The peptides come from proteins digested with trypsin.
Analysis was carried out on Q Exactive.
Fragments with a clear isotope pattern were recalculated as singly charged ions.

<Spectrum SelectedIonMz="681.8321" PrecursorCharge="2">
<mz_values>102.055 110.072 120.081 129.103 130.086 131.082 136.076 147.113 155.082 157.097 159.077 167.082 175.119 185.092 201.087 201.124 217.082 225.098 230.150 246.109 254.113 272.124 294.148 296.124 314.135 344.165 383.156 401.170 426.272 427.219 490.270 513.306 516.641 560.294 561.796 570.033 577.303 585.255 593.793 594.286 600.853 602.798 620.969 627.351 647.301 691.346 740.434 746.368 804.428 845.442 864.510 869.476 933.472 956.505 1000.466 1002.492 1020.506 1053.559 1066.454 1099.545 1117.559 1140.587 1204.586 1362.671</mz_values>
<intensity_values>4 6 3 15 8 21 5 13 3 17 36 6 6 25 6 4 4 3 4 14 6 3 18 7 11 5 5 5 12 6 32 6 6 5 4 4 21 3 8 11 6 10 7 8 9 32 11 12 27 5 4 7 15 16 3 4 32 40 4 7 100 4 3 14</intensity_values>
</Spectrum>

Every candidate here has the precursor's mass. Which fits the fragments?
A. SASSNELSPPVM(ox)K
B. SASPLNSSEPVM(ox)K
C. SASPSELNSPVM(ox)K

C, namely SASPSELNSPVM(ox)K.

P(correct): 0.99
Assigned peaks: 102.06 -> immonium E, 129.10 -> y1-H2O, 130.09 -> y1-NH3, 131.08 -> a2, 147.11 -> y1, 157.10 -> int. SP-CO, 159.08 -> b2, 167.08 -> int. SP-H2O, 185.09 -> int. SP, 217.08 -> int. SE, 230.15 -> y2-CH4SO, 246.11 -> b3, 254.11 -> int. SPS-H2O, 272.12 -> int. SPS, 294.15 -> y2, 296.12 -> int. PSE-H2O, 314.14 -> int. PSE, 344.17 -> int. PVM(ox), 401.17 -> int. SPSE, 426.27 -> y4-CH4SO, 427.22 -> int. PSEL, 490.27 -> y4, 513.31 -> y5-CH4SO, 577.30 -> y5, 593.79 -> y11-H2O 2+, 594.29 -> y11-NH3 2+, 602.80 -> y11 2+, 627.35 -> y6-CH4SO, 691.35 -> y6, 740.43 -> y7-CH4SO, 804.43 -> y7, 869.48 -> y8-CH4SO, 933.47 -> y8, 956.51 -> y9-CH4SO, 1002.49 -> y9-H2O, 1020.51 -> y9, 1053.56 -> y10-CH4SO, 1099.55 -> y10-H2O, 1117.56 -> y10, 1140.59 -> y11-CH4SO, 1204.59 -> y11